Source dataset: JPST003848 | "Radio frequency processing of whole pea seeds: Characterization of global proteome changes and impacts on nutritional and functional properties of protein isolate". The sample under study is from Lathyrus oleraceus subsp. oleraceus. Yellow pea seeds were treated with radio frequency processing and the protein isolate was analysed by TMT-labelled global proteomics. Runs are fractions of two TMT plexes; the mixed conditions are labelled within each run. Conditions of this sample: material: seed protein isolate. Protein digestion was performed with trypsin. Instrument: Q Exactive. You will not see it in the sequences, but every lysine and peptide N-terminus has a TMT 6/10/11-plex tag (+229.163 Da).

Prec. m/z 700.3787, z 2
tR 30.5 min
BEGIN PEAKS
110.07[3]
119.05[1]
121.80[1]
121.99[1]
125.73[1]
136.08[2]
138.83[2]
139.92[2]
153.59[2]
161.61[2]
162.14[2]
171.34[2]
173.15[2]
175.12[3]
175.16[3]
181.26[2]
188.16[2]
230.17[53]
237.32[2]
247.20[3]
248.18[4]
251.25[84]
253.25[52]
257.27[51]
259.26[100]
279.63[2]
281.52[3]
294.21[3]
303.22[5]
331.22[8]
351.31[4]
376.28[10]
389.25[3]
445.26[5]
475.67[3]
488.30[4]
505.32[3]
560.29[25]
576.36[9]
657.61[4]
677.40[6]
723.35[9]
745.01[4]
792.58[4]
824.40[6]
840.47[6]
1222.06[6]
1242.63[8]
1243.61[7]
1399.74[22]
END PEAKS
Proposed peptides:
1) TNDYTAEK | secure, 99%
Modifications: only the fixed ones; Molecular formula: C55[13C]8H100N12[15N]2O21; Calculated monoisotopic mass: 1398.7397 Da; Matched intensity: 31%; Bonds covered: 7 of 7; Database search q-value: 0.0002; Organism: Pisum sativum
Annotation:
- 136.08: immonium Y
- 230.17: cleaved tag
- 303.22: a1
- 331.22: b1
- 376.28: y1
- 445.26: b2
- 505.32: y2
- 560.29: b3
- 576.36: y3
- 677.40: y4
- 723.35: b4
- 824.40: b5
- 840.47: y5
- 1399.74: p